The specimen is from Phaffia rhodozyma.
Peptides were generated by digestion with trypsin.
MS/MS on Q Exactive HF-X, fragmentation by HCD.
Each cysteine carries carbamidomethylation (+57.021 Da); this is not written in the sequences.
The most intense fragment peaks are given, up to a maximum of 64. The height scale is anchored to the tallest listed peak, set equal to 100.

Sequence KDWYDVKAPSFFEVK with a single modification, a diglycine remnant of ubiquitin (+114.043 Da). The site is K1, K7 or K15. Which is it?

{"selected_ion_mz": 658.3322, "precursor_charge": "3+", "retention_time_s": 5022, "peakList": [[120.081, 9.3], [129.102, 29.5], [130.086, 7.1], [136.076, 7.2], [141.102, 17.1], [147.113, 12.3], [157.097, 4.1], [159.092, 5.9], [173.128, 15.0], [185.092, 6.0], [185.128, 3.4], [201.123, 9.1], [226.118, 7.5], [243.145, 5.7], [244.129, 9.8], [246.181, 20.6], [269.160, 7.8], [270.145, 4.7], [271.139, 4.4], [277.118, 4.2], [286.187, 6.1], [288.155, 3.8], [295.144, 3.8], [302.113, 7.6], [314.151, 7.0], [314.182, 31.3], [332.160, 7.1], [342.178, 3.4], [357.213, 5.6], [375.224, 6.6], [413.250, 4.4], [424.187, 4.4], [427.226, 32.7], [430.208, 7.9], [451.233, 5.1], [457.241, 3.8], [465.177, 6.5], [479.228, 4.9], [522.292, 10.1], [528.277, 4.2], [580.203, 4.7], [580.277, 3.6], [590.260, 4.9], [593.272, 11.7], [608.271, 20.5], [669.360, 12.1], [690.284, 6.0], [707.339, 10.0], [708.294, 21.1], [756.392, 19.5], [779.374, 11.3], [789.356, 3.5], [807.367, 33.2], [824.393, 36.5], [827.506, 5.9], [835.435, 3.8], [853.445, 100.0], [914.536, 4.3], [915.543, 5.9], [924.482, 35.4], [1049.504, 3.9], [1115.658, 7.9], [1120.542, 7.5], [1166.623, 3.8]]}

The site that agrees with b4 at 593.272, b5 at 708.294 and b6 at 807.367 is K7 and not K1. The ions y7++ at 427.226, y7 at 853.445 and y8 at 924.482 fit K7 and not K15. The peptide is KDWYDVK(gg)APSFFEVK; the site is K7.

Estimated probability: 99%
Explained peaks: 120.08 [F immonium], 129.10 [y1-H2O], 130.09 [y1-NH3], 136.08 [Y immonium], 147.11 [y1], 157.10 [int. PS-CO], 159.09 [W immonium], 185.09 [int. PS], 226.12 [b2-H2O], 244.13 [b2], 246.18 [y2], 277.12 [int. FE], 286.19 [int. K(gg)A-CO], 295.14 [int. FF], 302.11 [int. DW], 314.15 [int. PSF-H2O], 314.18 [int. K(gg)A], 332.16 [int. PSF], 357.21 [y3-H2O], 375.22 [y3], 413.25 [int. VK(gg)A], 424.19 [int. FFE], 427.23 [y7++], 430.21 [b3], 457.24 [int. DVK(gg)], 465.18 [int. DWY], 479.23 [int. PSFF], 522.29 [y4], 528.28 [int. DVK(gg)A], 580.20 [int. DWYD], 593.27 [b4], 608.27 [int. PSFFE], 669.36 [y5], 690.28 [b5-H2O], 707.34 [int. PSFFEV], 708.29 [b5], 756.39 [y6], 779.37 [a6], 789.36 [b6-H2O], 807.37 [b6], 835.44 [y7-H2O], 853.45 [y7], 924.48 [y8], 1049.50 [b7], 1120.54 [b8], 1166.62 [y9]